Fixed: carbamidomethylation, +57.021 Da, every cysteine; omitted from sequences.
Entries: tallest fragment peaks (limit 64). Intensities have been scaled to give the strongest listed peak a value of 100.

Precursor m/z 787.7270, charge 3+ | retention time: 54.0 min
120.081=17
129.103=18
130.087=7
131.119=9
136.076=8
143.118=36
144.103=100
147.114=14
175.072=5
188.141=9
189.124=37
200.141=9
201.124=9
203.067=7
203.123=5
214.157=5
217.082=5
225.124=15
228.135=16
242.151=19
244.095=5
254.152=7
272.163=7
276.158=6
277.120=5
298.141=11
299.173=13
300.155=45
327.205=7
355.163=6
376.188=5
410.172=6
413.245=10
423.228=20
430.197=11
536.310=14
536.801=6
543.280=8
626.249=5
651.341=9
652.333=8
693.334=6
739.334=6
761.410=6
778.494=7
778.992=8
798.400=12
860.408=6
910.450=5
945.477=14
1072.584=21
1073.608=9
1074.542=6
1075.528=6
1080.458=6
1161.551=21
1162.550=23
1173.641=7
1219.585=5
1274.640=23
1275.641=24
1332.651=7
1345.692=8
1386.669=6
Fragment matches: 129.10 = y1-18, 130.09 = y1-17, 147.11 = y1, 175.07 = a2, 203.07 = b2, 298.14 = b3-18, 430.20 = b4, 536.80 = y9^2, 543.28 = b5, 761.41 = y6, 860.41 = y15^2, 1173.64 = y10, 1345.69 = y12
Call: DSLNIVMDQGDTPTLEEDLKK 0.90
Precursor mass error: +7.4 ppm | Share of listed intensity explained: 14% | Bond coverage: 9 of 20 | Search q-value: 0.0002 | Organism: Homo sapiens

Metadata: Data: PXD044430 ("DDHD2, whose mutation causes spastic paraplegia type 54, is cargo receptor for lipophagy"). The sample under study is from Homo sapiens. The sample: strain: 293T; material: cell lysate; genotype: FLAG-DDHD2 overexpression; treatment: oleic acid; extract: anti-FLAG immunoprecipitation. Digestion enzyme: trypsin. Instrument: Orbitrap Fusion Lumos, HCD.